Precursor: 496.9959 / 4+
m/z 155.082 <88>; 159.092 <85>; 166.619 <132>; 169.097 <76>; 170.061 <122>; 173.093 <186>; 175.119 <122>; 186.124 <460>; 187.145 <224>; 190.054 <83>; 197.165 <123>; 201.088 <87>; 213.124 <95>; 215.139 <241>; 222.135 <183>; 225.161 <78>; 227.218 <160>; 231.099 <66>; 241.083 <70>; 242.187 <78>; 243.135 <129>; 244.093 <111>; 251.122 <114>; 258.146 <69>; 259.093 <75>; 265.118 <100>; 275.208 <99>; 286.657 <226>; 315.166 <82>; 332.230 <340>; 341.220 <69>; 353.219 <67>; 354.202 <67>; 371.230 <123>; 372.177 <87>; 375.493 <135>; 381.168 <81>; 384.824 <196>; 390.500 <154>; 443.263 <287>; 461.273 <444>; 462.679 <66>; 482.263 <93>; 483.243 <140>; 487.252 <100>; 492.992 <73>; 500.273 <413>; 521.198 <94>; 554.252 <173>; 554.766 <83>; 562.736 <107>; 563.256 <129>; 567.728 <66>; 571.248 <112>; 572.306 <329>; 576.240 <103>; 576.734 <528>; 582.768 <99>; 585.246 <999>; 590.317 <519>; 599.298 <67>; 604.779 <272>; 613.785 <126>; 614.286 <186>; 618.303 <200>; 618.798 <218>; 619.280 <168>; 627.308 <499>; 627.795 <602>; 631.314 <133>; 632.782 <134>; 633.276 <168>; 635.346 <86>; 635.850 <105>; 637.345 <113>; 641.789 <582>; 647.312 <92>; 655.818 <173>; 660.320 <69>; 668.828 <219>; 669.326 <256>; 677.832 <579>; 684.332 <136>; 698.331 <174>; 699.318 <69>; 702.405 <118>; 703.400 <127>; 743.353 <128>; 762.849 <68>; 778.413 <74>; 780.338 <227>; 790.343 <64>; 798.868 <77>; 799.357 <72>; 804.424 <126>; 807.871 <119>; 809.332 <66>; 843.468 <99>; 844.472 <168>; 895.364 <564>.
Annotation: 166.619 y3++ | 186.124 internal GK | 215.139 internal LE-CO | 222.135 y4-H2O++ | 225.161 b2-NH3 | 231.099 internal EE-CO | 241.083 internal EE-H2O | 242.187 b2 | 243.135 internal LE | 259.093 internal EE | 275.208 y2 | 286.657 y5-H2O++ | 315.166 internal EGK | 332.230 y3 | 353.219 b3-H2O | 354.202 b3-NH3 | 371.230 b3 | 372.177 internal LEE | 443.263 y4-H2O | 461.273 y4 | 482.263 b4-H2O | 483.243 b4-NH3 | 500.273 b4 | 572.306 y5-H2O | 576.240 b10-H2O++ | 576.734 b10-NH3++ | 585.246 b10++ | 590.317 y5 | 614.286 b5-NH3 | 618.303 y11-H2O++ | 618.798 y11-NH3++ | 627.308 y11++ | 631.314 b5 | 632.782 b11-H2O++ | 633.276 b11-NH3++ | 641.789 b11++ | 668.828 y12-H2O++ | 669.326 y12-H2O++ isotope | 677.832 y12++ | 698.331 b12++ | 703.400 y6 | 743.353 y13++ | 762.849 b13++ | 798.868 y14-H2O++ | 799.357 y14-NH3++ | 807.871 y14++
Proposed peptide: KLEEMTGNVELLEEGKK and a calcium ion in place of two protons (+37.947 Da), position not fixed by the fragments
Confidence in the match: fairly high, 90%
Next best: n/a

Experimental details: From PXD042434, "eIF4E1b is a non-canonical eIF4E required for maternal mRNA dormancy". Species of origin: Danio rerio. Digest: trypsin. Fragmentation used: HCD.